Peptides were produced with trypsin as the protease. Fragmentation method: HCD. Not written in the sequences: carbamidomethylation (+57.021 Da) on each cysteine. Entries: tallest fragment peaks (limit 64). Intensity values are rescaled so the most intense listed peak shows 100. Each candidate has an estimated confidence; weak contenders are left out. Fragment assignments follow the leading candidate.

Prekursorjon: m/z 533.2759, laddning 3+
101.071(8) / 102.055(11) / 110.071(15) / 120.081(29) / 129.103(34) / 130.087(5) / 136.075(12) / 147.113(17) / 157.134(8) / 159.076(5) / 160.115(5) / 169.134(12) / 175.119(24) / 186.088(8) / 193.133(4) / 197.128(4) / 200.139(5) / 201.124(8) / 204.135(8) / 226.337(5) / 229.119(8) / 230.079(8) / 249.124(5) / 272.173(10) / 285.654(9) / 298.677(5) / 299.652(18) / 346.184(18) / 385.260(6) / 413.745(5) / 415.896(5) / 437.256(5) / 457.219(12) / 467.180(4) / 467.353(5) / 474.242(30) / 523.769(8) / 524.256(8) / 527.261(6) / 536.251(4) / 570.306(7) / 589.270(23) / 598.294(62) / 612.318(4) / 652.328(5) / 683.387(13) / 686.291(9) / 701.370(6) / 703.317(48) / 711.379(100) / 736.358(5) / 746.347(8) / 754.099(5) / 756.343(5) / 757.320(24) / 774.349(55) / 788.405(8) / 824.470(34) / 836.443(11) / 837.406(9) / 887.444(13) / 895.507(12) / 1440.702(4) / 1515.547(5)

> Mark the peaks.
175.12 y1 +R, 346.18 y3 +GN, 474.24 y4 +Q, 589.27 y5 +D, 703.32 y6 +N, 774.35 y7 +A, 887.44 y8 +I, 598.29 b5, 299.65 b5++, 711.38 b6 +I, 824.47 b7 +I, 895.51 b8 +A, 457.22 y4-NH3, 686.29 y6-NH3, 756.34 y7-H2O, 757.32 y7-NH3, 186.09 a2, 683.39 a6, 201.12 int. VE-CO, 229.12 int. VE, 230.08 int. ND, 101.07 imm(Q), 102.06 imm(E)

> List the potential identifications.
1. [Acetyl]-NGRVEIIANDQGNR	99%